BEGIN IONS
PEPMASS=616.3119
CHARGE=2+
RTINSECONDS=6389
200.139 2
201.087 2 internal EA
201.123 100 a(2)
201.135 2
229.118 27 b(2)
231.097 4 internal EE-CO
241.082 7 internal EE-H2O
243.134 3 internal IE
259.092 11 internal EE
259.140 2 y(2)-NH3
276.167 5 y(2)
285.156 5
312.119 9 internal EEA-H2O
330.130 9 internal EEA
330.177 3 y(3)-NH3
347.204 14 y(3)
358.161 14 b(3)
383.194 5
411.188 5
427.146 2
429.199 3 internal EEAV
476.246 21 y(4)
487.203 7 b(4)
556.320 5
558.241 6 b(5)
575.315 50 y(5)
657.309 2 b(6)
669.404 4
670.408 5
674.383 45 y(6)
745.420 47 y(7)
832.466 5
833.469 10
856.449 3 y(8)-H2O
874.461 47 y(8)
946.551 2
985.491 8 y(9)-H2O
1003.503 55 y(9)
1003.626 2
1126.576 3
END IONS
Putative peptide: DIEEAVVEATR
Confidence: high
Modified residues: none
Calculated monoisotopic mass: 1230.6092 Da
Precursor error: +0.0 ppm
Matched intensity: 90%
Bonds covered: 8 of 10
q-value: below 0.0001
Stretches of unproven order: D1-I2, T10-R11
Further peaks fit a co-eluting peptide: LGNIYIGVQPR (2+, m/z 615.35): b(3) 285.156 | y(5) 556.320 | y(6) 669.404 | y(7) 832.466

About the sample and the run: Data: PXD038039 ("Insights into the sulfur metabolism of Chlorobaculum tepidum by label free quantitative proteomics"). Taxon: Chlorobaculum tepidum TLS. Conditions of this sample: material: whole cell lysate; time: 40 hours post incubation. The peptides come from proteins digested with trypsin. Frag. method: HCD.